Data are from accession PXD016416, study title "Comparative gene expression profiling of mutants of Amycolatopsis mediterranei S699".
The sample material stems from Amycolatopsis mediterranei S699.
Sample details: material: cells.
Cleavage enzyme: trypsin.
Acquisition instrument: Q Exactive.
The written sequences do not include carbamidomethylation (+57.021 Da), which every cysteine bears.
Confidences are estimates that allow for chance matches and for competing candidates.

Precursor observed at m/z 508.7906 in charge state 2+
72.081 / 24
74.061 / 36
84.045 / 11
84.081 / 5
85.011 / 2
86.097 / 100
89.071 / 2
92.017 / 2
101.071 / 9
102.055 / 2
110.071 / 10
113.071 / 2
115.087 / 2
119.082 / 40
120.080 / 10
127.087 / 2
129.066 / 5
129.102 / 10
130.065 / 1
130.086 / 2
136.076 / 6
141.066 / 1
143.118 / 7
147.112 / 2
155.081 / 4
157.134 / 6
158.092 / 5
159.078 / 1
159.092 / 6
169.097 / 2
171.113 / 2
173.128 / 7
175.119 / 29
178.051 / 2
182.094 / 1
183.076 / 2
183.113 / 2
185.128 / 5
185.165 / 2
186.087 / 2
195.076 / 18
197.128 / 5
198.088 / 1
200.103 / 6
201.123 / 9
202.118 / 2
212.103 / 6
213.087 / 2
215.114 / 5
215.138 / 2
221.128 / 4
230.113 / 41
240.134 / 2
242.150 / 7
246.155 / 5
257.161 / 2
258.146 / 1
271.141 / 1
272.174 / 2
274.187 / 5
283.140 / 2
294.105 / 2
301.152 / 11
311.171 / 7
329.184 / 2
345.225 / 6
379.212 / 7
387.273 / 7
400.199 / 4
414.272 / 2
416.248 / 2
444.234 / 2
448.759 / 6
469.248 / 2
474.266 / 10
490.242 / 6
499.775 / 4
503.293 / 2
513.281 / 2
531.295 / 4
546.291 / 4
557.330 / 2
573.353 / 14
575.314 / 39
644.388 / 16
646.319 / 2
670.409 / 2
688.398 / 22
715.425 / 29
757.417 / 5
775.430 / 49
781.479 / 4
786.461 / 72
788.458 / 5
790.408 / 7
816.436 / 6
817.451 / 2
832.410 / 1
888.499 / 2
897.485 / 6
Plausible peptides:
#1 AGLSLTEVAR (prob. 99%)
PTMs: none | Precursor mass error: +0.4 ppm | Explained intensity: 44% | Backbone bonds with an ion: 8 of 9 | Protein match: XRE family transcriptional regulator (RAM_27040, A0A9R0P0A8) | Species: Amycolatopsis mediterranei | Measured neutral mass: 1015.567 Da | Order taken from the database: A1-G2
What each peak is: 86.097: imm L/I | 775.430: y7+ | 575.314: y5+ | 74.061: imm T | 175.119: y1+ | 72.081: imm V | 688.398: y6+ | 84.045: imm E-H2O | 474.266: y4+ | 101.071: a2+ | 311.171: b4-H2O+ | 242.150: b3+ | 379.212: y7-H2O++ | 345.225: y3+ | 129.066: b2+ | 757.417: y7-H2O+ | 158.092: y1-NH3+ | 246.155: y2+ | 240.134: internal-GLS-H2O | 102.055: imm E | 329.184: b4+ | 258.146: internal-GLS
Apparently also in the isolation window: TQAAAWIVR (2+, m/z 508.29): 230.113: b2+ | 274.187: y2+ | 301.152: b3+ | 387.273: y3+ | 573.353: y4+ | 644.388: y5+ | 715.425: y6+ | 786.461: y7+